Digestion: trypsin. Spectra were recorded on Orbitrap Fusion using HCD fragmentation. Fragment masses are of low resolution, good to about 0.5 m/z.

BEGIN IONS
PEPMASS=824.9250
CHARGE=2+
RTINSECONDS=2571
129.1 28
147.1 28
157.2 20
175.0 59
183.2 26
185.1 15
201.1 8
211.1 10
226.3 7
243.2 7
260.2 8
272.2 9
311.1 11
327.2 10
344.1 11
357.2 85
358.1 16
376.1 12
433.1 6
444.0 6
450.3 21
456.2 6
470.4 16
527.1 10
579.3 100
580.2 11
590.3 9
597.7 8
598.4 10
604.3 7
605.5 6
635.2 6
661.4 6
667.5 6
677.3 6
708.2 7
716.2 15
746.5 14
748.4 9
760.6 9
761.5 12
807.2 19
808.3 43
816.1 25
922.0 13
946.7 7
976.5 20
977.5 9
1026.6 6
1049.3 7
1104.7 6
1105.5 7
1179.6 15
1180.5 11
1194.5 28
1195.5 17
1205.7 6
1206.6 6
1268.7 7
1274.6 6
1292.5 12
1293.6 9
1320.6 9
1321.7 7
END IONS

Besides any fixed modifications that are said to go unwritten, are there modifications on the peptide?
Nope.

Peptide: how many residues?
14 residues.

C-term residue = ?
K, lysine.

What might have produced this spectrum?
EAQDTKFTEEIPLK - 99%

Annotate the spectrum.
129.1  y1-H2O
147.1  y1
201.1  b2
243.2  y2-NH3
260.2  y2
311.1  b3-H2O
357.2  y3
358.1  y3 M+1
444.0  b4
470.4  y4
527.1  b5-H2O
590.3  b10^2
760.6  y13^2
816.1  parent-H2O^2
976.5  y8
977.5  y8 M+1
1104.7  y9
1179.6  b10
1180.5  b10 M+1
1205.7  y10
1206.6  y10 M+1
1274.6  b11-H2O
1292.5  b11
1293.6  b11 M+1
1320.6  y11
1321.7  y11 M+1